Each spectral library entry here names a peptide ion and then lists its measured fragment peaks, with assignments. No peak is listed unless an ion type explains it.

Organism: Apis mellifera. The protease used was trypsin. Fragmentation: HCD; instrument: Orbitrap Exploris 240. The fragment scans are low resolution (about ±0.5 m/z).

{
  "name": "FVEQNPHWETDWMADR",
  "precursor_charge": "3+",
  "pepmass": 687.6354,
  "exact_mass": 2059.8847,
  "msms": {"219.2": [100, "a2"],"175.2": [56, "y1"],"1209.6": [38, "y9"],"678.4": [33, "y5"],"247.2": [27, "b2"],"1023.6": [23, "y8"],"159.2": [21, "immonium W"],"1210.7": [21, "y9 M+1"],"894.5": [21, "y7"],"679.4": [16, "y5 M+1"],"229.2": [15, "b2-H2O"],"1443.8": [15, "y11"],"492.2": [13, "y4"],"1444.7": [12, "y11 M+1"],"793.4": [11, "y6"],"272.2": [11, "y2-H2O"],"361.2": [11, "y3"],"1024.5": [10, "y8 M+1"],"376.2": [10, "b3"],"486.3": [10, "b4-H2O"],"1346.6": [9, "y10"],"895.5": [9, "y7 M+1"],"722.3": [9, "y11++"]}
}
Posterior probability: 0.99